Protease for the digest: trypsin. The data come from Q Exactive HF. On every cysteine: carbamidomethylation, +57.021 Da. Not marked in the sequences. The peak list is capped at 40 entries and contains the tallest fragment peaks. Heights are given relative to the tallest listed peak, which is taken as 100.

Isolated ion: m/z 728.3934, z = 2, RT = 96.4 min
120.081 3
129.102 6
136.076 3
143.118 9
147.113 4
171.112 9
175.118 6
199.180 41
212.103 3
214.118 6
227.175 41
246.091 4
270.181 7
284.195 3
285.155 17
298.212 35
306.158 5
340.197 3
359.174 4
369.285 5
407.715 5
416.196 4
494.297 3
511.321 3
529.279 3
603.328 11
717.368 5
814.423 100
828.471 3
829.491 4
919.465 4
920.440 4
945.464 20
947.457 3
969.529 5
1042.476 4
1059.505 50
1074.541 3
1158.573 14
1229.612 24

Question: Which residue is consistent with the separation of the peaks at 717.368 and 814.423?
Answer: gap=97.055; residue=proline (P); residue mass=97.053

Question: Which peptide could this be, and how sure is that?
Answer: {"LIAVNMPNPTVMR": "99%"}

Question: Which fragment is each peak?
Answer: 175.118 -> y1, 306.158 -> y2, 603.328 -> y5, 717.368 -> y6, 814.423 -> y7, 407.715 -> y7(2+), 945.464 -> y8, 1059.505 -> y9, 1158.573 -> y10, 1229.612 -> y11, 227.175 -> b2, 298.212 -> b3, 511.321 -> b5, 1042.476 -> y9-17, 494.297 -> b5-17, 199.180 -> a2, 143.118 -> int AV-28, 171.112 -> int AV, 212.103 -> int PN, 214.118 -> int VN, 246.091 -> int NM, 284.195 -> int IAV, 285.155 -> int AVN, 416.196 -> int AVNM